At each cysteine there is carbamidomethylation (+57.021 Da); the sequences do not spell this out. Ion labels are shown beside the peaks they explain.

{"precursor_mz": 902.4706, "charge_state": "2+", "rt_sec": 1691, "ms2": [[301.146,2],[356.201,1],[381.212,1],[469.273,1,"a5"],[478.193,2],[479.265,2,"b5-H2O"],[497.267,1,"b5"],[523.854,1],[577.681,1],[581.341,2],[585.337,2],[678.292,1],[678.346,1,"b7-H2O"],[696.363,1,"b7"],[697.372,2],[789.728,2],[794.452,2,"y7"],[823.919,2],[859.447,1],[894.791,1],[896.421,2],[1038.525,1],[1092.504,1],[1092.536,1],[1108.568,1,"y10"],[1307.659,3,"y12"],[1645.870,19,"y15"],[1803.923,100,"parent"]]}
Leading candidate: SAPQLAQAQDLGSSFKR
Confidence: highly likely
Mods: none; Formula: C77H126N24O26; Error: -0.5 ppm; Explained intensity: 84%; Bond coverage: 4 of 16; Protein: Beta-barrel porin type 2 (CCNA_00162, A0A0H3C3X1); Position in protein: 16-32; Taxon: Caulobacter vibrioides

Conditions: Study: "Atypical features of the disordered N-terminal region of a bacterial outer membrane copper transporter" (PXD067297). The specimen is from Caulobacter vibrioides NA1000. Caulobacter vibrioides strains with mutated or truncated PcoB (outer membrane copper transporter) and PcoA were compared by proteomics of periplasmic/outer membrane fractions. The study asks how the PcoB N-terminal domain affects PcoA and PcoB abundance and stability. The sample: strain: NA1000; medium: PYE. Proteins were proteolysed with trypsin. Data acquired on timsTOF Pro.